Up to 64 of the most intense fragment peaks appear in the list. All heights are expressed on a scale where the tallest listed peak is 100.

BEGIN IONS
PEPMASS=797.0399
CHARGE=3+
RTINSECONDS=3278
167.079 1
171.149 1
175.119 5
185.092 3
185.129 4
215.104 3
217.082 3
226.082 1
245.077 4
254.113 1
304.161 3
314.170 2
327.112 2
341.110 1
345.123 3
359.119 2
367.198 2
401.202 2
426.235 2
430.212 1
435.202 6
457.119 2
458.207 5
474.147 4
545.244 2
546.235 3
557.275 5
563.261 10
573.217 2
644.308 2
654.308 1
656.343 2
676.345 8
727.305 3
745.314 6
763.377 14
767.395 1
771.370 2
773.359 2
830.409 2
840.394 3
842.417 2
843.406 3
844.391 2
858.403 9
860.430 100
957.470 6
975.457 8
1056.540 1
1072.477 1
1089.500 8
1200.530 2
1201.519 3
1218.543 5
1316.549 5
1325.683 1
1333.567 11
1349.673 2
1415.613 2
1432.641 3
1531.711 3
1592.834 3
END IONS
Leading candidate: LAESPSC[+57.0215]IVVDENDPSLQMER (99%)
Calculated mass: 2388.0937 Da
Mass error: +1.7 ppm
Backbone bonds with an ion: 17 of 20
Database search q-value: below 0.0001
Stretches of unproven order: L1-A2, P5-C7
Explained peaks: y1 = 175.119, int(SP) = 185.092, b2 = 185.129, int(VD) = 215.104, int(ES) = 217.082, int(DE) = 245.077, y2 = 304.161, b3 = 314.170, int(PSC[+57.0215]-H2O) = 327.112, int(DEN-H2O) = 341.110, int(PSC[+57.0215]) = 345.123, int(DEN) = 359.119, b4 = 401.202, int(PSLQ) = 426.235, y3 = 435.202, int(PSC[+57.0215]I) = 458.207, int(DEND) = 474.147, y4-NH3 = 546.235, int(PSC[+57.0215]IV) = 557.275, y4 = 563.261, int(PSC[+57.0215]IVV) = 656.343, y5 = 676.345, b7-H2O = 727.305, b7 = 745.314, y6 = 763.377, a8 = 830.409, b8-H2O = 840.394, y7-H2O = 842.417, y7-NH3 = 843.406, b8 = 858.403, y7 = 860.430, b9 = 957.470, y8 = 975.457, b10 = 1056.540, y9-NH3 = 1072.477, y9 = 1089.500, y10-H2O = 1200.530, y10-NH3 = 1201.519, y10 = 1218.543, y11-NH3 = 1316.549, y11 = 1333.567, y12-NH3 = 1415.613, y12 = 1432.641, y13 = 1531.711

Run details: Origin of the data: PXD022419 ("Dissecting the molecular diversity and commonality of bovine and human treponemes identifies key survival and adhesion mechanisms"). Sample details: organism: Treponema phagedenis; material: cell pellet. Digested with trypsin. The mass spectrometer was Q Exactive.